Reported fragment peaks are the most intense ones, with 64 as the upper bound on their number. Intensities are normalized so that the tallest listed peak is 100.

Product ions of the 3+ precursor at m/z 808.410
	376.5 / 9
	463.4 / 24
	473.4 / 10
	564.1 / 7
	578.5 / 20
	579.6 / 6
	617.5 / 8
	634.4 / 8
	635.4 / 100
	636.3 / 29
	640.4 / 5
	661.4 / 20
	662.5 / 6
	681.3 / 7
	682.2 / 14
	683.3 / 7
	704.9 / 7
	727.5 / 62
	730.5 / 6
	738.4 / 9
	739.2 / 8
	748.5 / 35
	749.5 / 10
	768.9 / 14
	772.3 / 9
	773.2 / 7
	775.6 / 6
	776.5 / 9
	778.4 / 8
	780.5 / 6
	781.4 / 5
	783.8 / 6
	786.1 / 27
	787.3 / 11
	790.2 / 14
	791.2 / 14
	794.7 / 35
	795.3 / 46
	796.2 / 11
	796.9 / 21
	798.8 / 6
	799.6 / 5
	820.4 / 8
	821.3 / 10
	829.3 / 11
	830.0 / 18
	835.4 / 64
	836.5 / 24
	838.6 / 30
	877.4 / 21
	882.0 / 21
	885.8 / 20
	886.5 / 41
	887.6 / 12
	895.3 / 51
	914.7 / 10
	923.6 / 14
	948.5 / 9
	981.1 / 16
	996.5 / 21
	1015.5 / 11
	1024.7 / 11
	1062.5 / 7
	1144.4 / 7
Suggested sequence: TSK[+229.1629]DPEQEGC[+57.0215]NLSLGDSK[+229.1629] - high
PTMs: a TMT 6/10/11-plex tag on K3, carbamidomethylation on C10 and a TMT 6/10/11-plex tag on K18
Elemental formula: C94[13C]8H169N25[15N]2O38S
Monoisotopic mass: 2422.2052 Da
Share of listed intensity explained: 57%
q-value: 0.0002
Organism: Mus musculus
Measured neutral mass: 2422.208 Da
Peak assignments: 463.4 (y2+), 578.5 (y3+), 579.6 (y3+ iso1), 635.4 (y4+), 636.3 (y4+ iso1), 640.4 (y10++), 661.4 (b4+), 662.5 (b4+ iso1), 681.3 (b10++), 704.9 (y11++), 738.4 (b11++), 748.5 (y5+), 749.5 (y5+ iso1), 768.9 (y12++), 786.1 (b12-H2O++), 795.3 (b12++), 835.4 (y6+), 836.5 (y6+ iso1), 838.6 (b13++), 882.0 (y14++), 895.3 (b14++), 914.7 (b15-H2O++), 923.6 (b15++), 948.5 (y7+), 981.1 (b16++), 1015.5 (b7+ or b17-H2O++), 1024.7 (b17++), 1062.5 (y8+)

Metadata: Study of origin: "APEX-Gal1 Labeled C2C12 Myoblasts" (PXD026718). Origin (species): Mus musculus. Proteins were cut into peptides with trypsin. The spectra come from Orbitrap Fusion, and fragmentation was by CID. Expect fragment mass errors of up to 0.5 m/z.